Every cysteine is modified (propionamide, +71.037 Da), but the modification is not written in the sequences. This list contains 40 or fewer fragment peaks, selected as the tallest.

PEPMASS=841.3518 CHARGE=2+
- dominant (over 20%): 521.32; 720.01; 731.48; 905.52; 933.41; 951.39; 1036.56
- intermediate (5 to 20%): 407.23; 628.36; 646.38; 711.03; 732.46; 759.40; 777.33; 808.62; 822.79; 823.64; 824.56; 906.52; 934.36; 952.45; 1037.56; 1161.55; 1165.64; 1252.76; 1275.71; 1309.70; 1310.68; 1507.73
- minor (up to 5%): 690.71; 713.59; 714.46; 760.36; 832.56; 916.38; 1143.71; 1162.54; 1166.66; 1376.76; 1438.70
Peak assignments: y3 at 407.23, y4 at 521.32, b6-18 at 628.36, b6 at 646.38, y12-18(2+) at 711.03, y6-18 at 713.59, y6-17 at 714.46, y12(2+) at 720.01, y6 at 731.48, y6 M+1 at 732.46, b7-18 at 759.40, b7 at 777.33, precursor-18(2+) at 832.56, y7 at 905.52, y7 M+1 at 906.52, b8-18 at 933.41, b8 at 951.39, b8 M+1 at 952.45, y8 at 1036.56, y8 M+1 at 1037.56, b10 at 1161.55, b10 M+1 at 1162.54, y9 at 1165.64, y9 M+1 at 1166.66, y10 at 1252.76, b11 at 1275.71, y11 at 1309.70, y11 M+1 at 1310.68, b12 at 1376.76, y12 at 1438.70, b13 at 1507.73
Top candidate: DQEGSEMCPINTMR [99%]
Matched intensity: 88% | Precursor neutral mass: 1680.689 Da | Residues the ladder does not order: D1-Q2, P9-I10

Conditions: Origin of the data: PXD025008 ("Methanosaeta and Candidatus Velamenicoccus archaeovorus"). Conditions of this sample: run type: fraction series; organism: Methanosaeta and Candidatus Velamenicoccus archaeovorus (enrichment culture); material: cells; medium: methanogenic medium with limonene as carbon source; extract: 10 000 S pellet (10kS cells); fraction: gel slice 10. For digestion, trypsin was used. Instrument: LTQ Orbitrap Velos; fragmentation: CID. Fragment m/z values are accurate only to about 0.5.